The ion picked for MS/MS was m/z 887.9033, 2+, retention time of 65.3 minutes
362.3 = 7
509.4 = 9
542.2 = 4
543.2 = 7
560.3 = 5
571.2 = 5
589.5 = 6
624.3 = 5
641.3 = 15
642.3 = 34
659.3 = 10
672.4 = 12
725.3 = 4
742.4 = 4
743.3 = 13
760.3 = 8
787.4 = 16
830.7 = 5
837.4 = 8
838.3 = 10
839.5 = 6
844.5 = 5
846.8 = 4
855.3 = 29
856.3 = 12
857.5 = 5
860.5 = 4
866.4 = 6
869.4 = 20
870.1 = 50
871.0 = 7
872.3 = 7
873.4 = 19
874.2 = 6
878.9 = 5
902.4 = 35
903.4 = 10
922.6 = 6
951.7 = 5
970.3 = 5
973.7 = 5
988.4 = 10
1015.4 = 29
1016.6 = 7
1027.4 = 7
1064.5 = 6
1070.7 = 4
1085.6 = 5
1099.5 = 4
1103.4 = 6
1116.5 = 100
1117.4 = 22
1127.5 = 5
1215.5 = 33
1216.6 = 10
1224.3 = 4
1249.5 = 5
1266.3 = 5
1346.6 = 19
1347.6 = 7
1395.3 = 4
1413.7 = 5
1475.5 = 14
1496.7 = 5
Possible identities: {"GNGAEMVTIDDYFTNK": 0.99}
Modified residues: none
Chemical formula: C76H115N19O28S
Theoretical neutral mass: 1773.7880 Da
Mass error: +2.3 ppm
Explained intensity: 70%
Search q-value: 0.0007
Source protein: Fibropellin-1 (A0A8W8JHD7)
Protein's organism: Magallana gigas
Order taken from the database: G1-A4, Y12-F13, T14-K16
Interpreted peaks: 542.2 [b6-H2O], 543.2 [b6-NH3], 560.3 [b6], 641.3 [b7-H2O], 642.3 [b7-NH3], 659.3 [b7], 672.4 [y5], 742.4 [b8-H2O], 743.3 [b8-NH3], 760.3 [b8], 787.4 [y6], 855.3 [b9-H2O], 856.3 [b9-H2O isotope], 873.4 [b9], 874.2 [b9 isotope], 878.9 [parent-H2O++], 902.4 [y7], 903.4 [y7 isotope], 970.3 [b10-H2O], 988.4 [b10], 1015.4 [y8], 1016.6 [y8 isotope], 1099.5 [y9-NH3], 1103.4 [b11], 1116.5 [y9], 1117.4 [y9 isotope], 1215.5 [y10], 1216.6 [y10 isotope], 1249.5 [b12-NH3], 1346.6 [y11], 1347.6 [y11 isotope], 1413.7 [b13], 1475.5 [y12], 1496.7 [b14-H2O]

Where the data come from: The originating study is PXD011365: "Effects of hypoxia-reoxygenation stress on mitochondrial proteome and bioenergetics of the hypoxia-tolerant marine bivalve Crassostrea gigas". This sample is of Magallana gigas origin. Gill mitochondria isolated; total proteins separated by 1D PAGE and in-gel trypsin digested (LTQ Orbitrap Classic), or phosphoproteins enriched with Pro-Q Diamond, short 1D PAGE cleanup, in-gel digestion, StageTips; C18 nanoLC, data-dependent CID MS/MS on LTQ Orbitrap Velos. Sample conditions: material: gill mitochondria. The peptides result from digestion with trypsin. Ion dissociation was performed by CID. Fragments were measured at unit resolution, so match them within 0.5 m/z.